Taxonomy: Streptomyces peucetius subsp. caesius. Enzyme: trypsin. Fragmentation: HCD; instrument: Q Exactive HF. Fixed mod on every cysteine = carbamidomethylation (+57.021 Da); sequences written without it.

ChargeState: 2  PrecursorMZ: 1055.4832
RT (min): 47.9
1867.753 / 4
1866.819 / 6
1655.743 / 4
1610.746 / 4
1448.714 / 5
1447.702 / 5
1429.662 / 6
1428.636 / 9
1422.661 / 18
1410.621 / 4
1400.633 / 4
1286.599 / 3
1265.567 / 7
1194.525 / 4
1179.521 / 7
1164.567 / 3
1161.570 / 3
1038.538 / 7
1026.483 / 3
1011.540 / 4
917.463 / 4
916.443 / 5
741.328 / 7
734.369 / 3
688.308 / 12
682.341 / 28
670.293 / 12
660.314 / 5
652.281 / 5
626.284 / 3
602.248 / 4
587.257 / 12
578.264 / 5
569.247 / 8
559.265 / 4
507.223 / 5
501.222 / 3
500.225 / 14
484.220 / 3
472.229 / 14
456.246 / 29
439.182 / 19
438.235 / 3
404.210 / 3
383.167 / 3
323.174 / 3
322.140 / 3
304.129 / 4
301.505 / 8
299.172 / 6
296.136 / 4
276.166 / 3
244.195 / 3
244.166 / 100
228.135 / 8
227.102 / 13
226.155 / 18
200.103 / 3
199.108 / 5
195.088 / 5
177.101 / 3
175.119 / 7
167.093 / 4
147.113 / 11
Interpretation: GFTGHSTPFFDAYPEPDPK (99%)
Chemical formula: C99H132N22O30
Calculated mass: 2108.9480 Da
Mass error: +1.8 ppm
Cleavages seen: 9 of 18
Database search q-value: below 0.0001
Measured neutral mass: 2108.952 Da
Assignments:
y1	147.11
internal GH-CO	167.09
a2	177.10
internal GH	195.09
internal TP	199.11
y2-H2O	226.16
internal PE	227.10
y2	244.17
internal TGH	296.14
internal TGHS	383.17
y4-H2O	438.24
internal PEPD	439.18
y4	456.25
a5	472.23
b5	500.23
internal PFFD	507.22
a6	559.27
b6-H2O	569.25
internal PFFDA	578.26
b6	587.26
a7	660.31
b7-H2O	670.29
y6	682.34
b7	688.31
internal PFFDAY	741.33
y8	916.44
b11	1194.53
b12	1265.57
a13	1400.63
b13-H2O	1410.62
y12	1422.66
b13	1428.64
y14	1610.75
b17	1866.82